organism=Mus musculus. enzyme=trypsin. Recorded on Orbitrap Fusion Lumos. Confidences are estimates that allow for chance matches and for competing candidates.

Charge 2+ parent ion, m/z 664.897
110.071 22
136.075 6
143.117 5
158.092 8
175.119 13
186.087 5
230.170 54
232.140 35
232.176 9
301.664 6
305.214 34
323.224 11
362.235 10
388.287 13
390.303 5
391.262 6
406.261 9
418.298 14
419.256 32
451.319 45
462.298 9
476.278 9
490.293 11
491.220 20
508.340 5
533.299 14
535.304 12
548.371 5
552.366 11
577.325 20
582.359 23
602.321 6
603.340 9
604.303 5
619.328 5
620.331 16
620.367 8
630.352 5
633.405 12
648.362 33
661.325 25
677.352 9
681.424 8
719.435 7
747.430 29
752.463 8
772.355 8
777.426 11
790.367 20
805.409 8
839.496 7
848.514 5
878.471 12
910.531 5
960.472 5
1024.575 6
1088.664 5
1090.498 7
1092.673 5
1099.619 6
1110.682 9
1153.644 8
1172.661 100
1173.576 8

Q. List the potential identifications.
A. [TMTpro]-NASAVMK[TMTpro] (prob. 99%)

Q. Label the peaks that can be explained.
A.
* 451.32 = y1
* 582.36 = y2
* 681.42 = y3
* 752.46 = y4
* 839.50 = y5
* 910.53 = y6
* 419.26 = b1
* 490.29 = b2
* 577.33 = b3
* 648.36 = b4
* 747.43 = b5
* 878.47 = b6
* 630.35 = b4-H2O
* 391.26 = a1
* 462.30 = a2
* 620.37 = a4
* 719.44 = a5
* 305.21 = whole tag
Likely co-fragmented peptide: [TMTpro]-GGGGSGQDNGLEGLGSDGR, charge 3, m/z 665.32; its peaks: y1 175.12, y2 232.14, b3 476.28, y5 491.22, b4 533.30, y6 604.30, b5 620.33, y7 661.33, b6 677.35, y8 790.37, b7 805.41, y10 960.47